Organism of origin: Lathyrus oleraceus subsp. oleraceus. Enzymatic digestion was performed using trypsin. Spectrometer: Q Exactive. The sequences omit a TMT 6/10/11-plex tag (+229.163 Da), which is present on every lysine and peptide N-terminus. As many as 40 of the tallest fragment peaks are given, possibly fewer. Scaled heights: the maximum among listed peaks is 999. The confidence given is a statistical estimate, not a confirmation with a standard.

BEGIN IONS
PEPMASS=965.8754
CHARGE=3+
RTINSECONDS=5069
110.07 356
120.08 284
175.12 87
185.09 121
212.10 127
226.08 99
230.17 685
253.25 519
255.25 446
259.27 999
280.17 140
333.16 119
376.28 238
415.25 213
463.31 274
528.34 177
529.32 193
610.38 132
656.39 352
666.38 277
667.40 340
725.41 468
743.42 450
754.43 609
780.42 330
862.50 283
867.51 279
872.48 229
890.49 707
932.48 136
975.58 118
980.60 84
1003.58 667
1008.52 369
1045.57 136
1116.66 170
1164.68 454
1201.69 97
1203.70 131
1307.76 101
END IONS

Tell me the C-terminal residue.
K, that is, lysine.

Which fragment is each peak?
y1 = 376.28; y2 = 463.31; y3 = 610.38; y4 = 667.40; y5 = 754.43; y6 = 867.51; y7 = 980.60; y9 = 1164.68; b2 = 415.25; b3 = 528.34; b4 = 656.39; b5 = 743.42; b6 = 890.49; b7 = 1003.58; b8 = 1116.66; b9 = 1203.70; b5-H2O = 725.41; b6-H2O = 872.48; a6 = 862.50; a7 = 975.58; internal PS = 185.09; immonium F = 120.08; cleaved tag = 230.17

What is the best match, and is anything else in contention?
- GQLQSFLLSGTQNQPSLLSGFSK (0.99)

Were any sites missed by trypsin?
None present.

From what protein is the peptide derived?
Cupin type-1 domain-containing protein (KIW84_033460, A0A9D5B356, Pisum sativum), residues 153 to 175 (other genes whose proteins hold it: 7).